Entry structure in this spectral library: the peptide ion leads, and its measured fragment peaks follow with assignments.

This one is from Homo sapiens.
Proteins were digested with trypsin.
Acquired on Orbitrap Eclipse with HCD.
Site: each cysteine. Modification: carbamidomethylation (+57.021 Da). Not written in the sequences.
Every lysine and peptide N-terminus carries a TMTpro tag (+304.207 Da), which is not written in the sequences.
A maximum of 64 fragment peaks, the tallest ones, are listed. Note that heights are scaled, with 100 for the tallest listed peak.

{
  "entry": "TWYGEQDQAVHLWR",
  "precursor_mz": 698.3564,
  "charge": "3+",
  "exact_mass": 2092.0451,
  "peak_mz": [110.071, 120.080, 136.075, 159.091, 175.118, 181.608, 181.615, 187.071, 223.154, 227.065, 230.169, 244.092, 251.149, 305.213, 306.173, 315.129, 355.124, 361.197, 364.207, 381.208, 392.237, 406.261, 416.726, 418.297, 434.255, 451.319, 466.261, 474.281, 508.339, 564.345, 592.339, 595.371, 611.339, 645.423, 647.366, 652.393, 661.455, 710.407, 727.406, 753.440, 755.402, 761.409, 781.443, 783.460, 812.424, 831.443, 832.445, 892.477, 909.501, 910.504, 914.476, 931.514, 939.503, 941.466, 1024.528, 1025.530, 1044.596, 1135.564, 1136.567, 1152.583, 1153.589, 1184.552, 1185.550, 1339.650],
  "h": [39, 14, 94, 27, 59, 66, 39, 31, 17, 16, 25, 23, 22, 28, 38, 16, 23, 59, 17, 43, 19, 80, 75, 14, 16, 47, 19, 62, 28, 19, 100, 15, 86, 15, 16, 30, 20, 45, 20, 23, 65, 28, 52, 16, 61, 17, 77, 27, 31, 37, 16, 59, 25, 49, 22, 46, 28, 15, 23, 18, 21, 14, 18, 22],
  "ion": ["imm H", "", "imm Y", "imm W", "y1+", "", "", "internal GE", "internal HL-CO", "", "", "internal QD", "internal HL", "tag ion", "y4++", "internal GEQ", "", "y2+", "", "", "", "b1+", "", "", "", "", "", "y3+", "", "a2+", "b2+", "", "y4+", "", "", "", "", "y5+", "a3+", "", "b3+", "", "y6+", "", "b4+", "", "", "y7-NH3+", "y7+", "", "", "", "", "b5+", "y8+", "", "", "y9-NH3+", "", "y9+", "y9+ iso1", "b7+", "b7+ iso1", ""]
}
Confidence in the match: 99%

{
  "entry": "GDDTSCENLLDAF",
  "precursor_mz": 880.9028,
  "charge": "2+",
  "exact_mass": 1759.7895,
  "peak_mz": [110.071, 120.081, 136.076, 141.102, 155.081, 166.086, 169.097, 175.119, 181.061, 181.608, 181.614, 183.113, 199.071, 200.139, 201.123, 212.103, 226.082, 229.118, 230.170, 233.180, 237.123, 290.080, 305.214, 324.170, 338.167, 347.172, 362.236, 364.206, 372.222, 372.678, 381.683, 386.220, 404.124, 407.189, 416.194, 418.298, 434.746, 451.320, 456.267, 470.265, 477.263, 521.787, 533.326, 535.785, 571.322, 592.290, 626.837, 634.374, 648.789, 675.327, 693.337, 717.410, 743.437, 762.359, 771.432, 780.369, 849.391, 912.405, 922.391, 940.400, 1041.448, 1069.442, 1155.495, 1183.483],
  "h": [15, 18, 15, 9, 10, 26, 18, 12, 11, 44, 29, 11, 15, 19, 10, 16, 16, 11, 15, 10, 11, 20, 23, 13, 10, 14, 11, 12, 22, 23, 16, 63, 22, 15, 16, 18, 23, 11, 21, 100, 35, 16, 40, 39, 14, 75, 58, 23, 17, 11, 60, 10, 10, 50, 45, 63, 26, 21, 11, 28, 10, 41, 10, 43],
  "ion": ["", "imm F", "", "", "", "y1+", "", "", "", "", "", "", "", "", "", "", "", "", "", "", "y2+", "", "tag ion", "", "", "", "b1+", "", "", "", "", "", "internal CEN", "", "", "", "", "", "", "", "b2+", "", "", "", "", "b3+", "", "", "", "b4-H2O+", "b4+", "", "", "b5-H2O+", "", "b5+", "", "a6+", "b6-H2O+", "b6+", "a7+", "b7+", "a8+", "b8+"]
}
Confidence in the match: 99%